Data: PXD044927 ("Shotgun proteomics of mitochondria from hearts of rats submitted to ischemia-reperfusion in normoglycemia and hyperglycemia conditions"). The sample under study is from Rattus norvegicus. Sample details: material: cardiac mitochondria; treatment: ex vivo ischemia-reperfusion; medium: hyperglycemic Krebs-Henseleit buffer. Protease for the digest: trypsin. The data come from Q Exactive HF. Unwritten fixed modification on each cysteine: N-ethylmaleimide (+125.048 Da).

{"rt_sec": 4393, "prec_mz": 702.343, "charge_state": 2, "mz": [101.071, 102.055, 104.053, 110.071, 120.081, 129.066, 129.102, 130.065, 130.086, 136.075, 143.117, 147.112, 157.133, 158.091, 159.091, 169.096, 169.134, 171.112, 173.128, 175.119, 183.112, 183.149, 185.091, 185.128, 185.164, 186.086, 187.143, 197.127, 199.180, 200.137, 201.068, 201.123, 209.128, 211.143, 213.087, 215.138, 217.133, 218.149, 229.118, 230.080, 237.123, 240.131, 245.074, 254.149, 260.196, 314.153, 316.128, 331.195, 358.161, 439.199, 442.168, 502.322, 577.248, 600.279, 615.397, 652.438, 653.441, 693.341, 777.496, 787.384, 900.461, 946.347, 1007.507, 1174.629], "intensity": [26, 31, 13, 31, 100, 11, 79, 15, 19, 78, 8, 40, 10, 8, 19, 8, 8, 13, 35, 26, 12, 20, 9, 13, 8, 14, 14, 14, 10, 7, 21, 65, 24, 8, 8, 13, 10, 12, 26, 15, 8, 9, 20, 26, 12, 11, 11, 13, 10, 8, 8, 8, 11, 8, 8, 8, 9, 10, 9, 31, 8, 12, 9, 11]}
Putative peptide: QGFGNLPICMAK (99%)
Modifications: only the fixed ones | Calculated mass: 1402.6737 Da | Explained intensity: 40% | Bond coverage: 6 of 11 | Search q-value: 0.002 | Neutral mass: 1402.671 Da | Order taken from the database: Q1-G2, F3-N5, P7-I8, C9-M10
Peak identities:
y1 147.112
y2 218.149
y4 577.248
y6 787.384
y7 900.461
b2 186.086
y1-H2O 129.102
y1-NH3 130.086
y2-H2O 200.137
y2-NH3 201.123
b3-NH3 316.128
b6-NH3 600.279
a1 101.071
a2 158.091
precursor-H2O++ 693.341
int(PIC) 439.199
immonium M 104.053
immonium F 120.081